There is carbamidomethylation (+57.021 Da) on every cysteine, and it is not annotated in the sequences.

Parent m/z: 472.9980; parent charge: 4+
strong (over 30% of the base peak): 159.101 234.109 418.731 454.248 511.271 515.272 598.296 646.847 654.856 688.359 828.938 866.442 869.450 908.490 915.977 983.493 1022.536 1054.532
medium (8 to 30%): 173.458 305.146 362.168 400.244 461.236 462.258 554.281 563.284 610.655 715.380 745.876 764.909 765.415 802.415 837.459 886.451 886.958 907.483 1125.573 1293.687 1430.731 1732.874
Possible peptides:
1. TDAGVHALSNAAHLDIQR (confidence 99%)
Modified residues: none; Formula: C79H129N27O27; Theoretical neutral mass: 1887.9551 Da; Share of listed intensity explained: 81%; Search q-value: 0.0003; Source protein: tRNA pseudouridine synthase-like 1 (Pusl1, A2ADA5); Protein positions: 65-82; Observed mass: 1887.963 Da
Fragment annotation: 159.101 is z1, 400.244 is z3, 515.272 is z4, 765.415 is z6, 418.731 is z7(2+), 907.483 is z8, 454.248 is z8(2+), 511.271 is z9(2+), 646.847 is z12(2+), 715.380 is z13(2+), 764.909 is z14(2+), 828.938 is z16(2+), 886.451 is z17(2+), 234.109 is c2, 305.146 is c3, 362.168 is c4, 461.236 is c5, 598.296 is c6, 869.450 is c9, 983.493 is c10, 1054.532 is c11, 1125.573 is c12, 563.284 is c12(2+), 688.359 is c14(2+), 745.876 is c15(2+), 802.415 is c16(2+), 866.442 is c17(2+), 837.459 is z7+1, 1022.536 is z9+1, 1293.687 is z12+1, 886.958 is z17(2+) M+1

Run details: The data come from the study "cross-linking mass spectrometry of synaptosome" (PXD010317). Sample origin: Mus musculus. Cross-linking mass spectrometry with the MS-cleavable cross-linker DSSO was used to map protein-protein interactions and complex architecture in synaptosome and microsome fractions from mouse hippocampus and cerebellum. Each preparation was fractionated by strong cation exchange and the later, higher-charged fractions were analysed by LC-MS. Sample conditions: run type: fraction series; strain: C57BL/6; material: cerebellum; extract: synaptosome fraction; treatment: DSSO cross-linking; fraction: SCX fraction 18. The peptides result from digestion with trypsin. Instrument and fragmentation method: LTQ Orbitrap Elite, ETD.